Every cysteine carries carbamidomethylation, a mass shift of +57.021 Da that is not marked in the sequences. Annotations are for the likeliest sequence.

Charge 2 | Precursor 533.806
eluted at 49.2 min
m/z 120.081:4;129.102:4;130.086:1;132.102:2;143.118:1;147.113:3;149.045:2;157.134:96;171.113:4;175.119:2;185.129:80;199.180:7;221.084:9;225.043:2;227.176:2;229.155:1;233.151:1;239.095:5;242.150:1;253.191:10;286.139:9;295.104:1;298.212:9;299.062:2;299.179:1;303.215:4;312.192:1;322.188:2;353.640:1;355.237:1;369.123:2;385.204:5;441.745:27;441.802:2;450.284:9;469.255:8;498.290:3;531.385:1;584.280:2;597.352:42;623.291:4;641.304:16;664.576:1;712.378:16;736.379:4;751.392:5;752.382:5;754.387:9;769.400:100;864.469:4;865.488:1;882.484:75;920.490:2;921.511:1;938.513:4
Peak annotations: 147.11 (y_1), 303.22 (y_2), 450.28 (y_3), 597.35 (y_4), 299.18 (y_4^2), 712.38 (y_5), 769.40 (y_6), 385.20 (y_6^2), 882.48 (y_7), 441.75 (y_7^2), 498.29 (y_8^2), 185.13 (b_2), 298.21 (b_3), 355.24 (b_4), 129.10 (y_1-18), 130.09 (y_1-17), 751.39 (y_6-18), 864.47 (y_7-18), 157.13 (a_2), 143.12 (internal LG-28), 171.11 (internal LG), 199.18 (internal LL-28), 227.18 (internal LL), 286.14 (internal LGD), 120.08 (imm F)
Best candidate: ALLGDFFRK (0.99)
Elemental formula: C51H79N13O12
Explained intensity: 83%
Backbone bonds with an ion: 8 of 8
From protein: Cathelicidin antimicrobial peptide (CAMP, P49913)
Location: 133-141
Organism: Homo sapiens
Observed mass: 1065.597 Da
Stretches of unproven order: none

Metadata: Sample origin: Homo sapiens. Acquired with HCD fragmentation.